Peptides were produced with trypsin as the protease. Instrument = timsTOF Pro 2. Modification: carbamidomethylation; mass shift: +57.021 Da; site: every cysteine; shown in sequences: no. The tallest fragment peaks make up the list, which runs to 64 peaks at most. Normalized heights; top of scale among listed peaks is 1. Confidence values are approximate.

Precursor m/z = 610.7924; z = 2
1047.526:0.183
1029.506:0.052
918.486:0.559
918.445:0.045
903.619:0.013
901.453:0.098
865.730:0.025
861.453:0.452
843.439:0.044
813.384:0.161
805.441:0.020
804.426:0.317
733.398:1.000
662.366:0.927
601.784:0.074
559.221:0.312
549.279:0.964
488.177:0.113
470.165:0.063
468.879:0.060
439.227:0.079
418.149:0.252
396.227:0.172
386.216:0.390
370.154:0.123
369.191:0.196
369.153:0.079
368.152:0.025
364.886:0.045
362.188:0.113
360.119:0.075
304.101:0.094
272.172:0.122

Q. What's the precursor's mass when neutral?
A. The m/z less the proton mass (1.00728), all multiplied by 2, is 1219.570 Da.

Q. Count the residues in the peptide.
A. The peptide is 11 residues long.

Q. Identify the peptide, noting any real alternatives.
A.
#1 (+42.01)-MEGGAALYNPR (confidence 99%)

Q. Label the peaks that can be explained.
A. y_6 (733.398), y_4 (549.279), y_5 (662.366), y_9 (918.486), y_8 (861.453), y_3 (386.216), y_7 (804.426), b_6 (559.221), y_3-NH3 (369.191), y_10 (1047.526), y_2 (272.172), b_5 (488.177), y_9-NH3 (901.453), b_3 (360.119), p-H2O^2 (601.784), b_5-H2O (470.165), y_10-H2O (1029.506)

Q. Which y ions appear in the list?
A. y2, y3, y4, y5, y6, y7, y8, y9 and y10.

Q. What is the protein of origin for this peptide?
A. PHD finger protein ALFIN-LIKE 3 (AL3, Q9M2B4), residues 1 to 11 (other genes whose proteins hold it: 1).

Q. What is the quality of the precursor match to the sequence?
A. The expected m/z is 610.7901, making the error +3.8 ppm.

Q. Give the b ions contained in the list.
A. b3, b5 and b6.